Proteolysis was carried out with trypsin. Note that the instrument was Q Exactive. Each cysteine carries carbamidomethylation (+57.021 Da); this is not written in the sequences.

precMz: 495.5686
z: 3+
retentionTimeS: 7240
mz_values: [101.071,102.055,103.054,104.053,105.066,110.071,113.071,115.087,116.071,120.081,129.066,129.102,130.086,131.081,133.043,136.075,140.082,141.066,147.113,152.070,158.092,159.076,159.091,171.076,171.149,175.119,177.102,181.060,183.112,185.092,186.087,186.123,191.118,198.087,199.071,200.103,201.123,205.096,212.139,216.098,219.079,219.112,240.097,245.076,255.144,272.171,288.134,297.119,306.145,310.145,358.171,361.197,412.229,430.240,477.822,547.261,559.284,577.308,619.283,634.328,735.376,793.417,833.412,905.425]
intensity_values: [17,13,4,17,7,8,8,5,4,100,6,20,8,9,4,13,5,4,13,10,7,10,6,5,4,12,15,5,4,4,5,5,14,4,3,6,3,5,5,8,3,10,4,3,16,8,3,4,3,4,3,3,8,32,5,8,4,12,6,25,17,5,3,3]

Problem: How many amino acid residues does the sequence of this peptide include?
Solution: It contains 14 residues.

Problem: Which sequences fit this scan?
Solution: FASQQGMTGFGTPR [0.99]

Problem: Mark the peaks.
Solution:
ion	m/z
imm Q	101.071
imm M	104.053
imm F	120.081
internal-AS-CO	131.081
internal-AS-H2O	141.066
y1-NH3+	158.092
internal-AS	159.076
y1+	175.119
internal-GF-CO	177.102
internal-QG	186.087
a2+	191.118
internal-SQ-H2O	198.087
internal-GF	205.096
internal-SQ	216.098
b2+	219.112
y2-NH3+	255.144
y2+	272.171
b3-H2O+	288.134
b3+	306.145
y4-H2O+	412.229
y4+	430.240
y5+	577.308
b6+	619.283
y6+	634.328
y7+	735.376
y9-H2O+	905.425

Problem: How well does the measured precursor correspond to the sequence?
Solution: Theoretical m/z 495.5699; mass error -2.6 ppm.

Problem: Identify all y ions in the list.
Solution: y1, y2, y4, y5, y6 and y7.

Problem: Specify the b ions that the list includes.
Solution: b2, b3 and b6.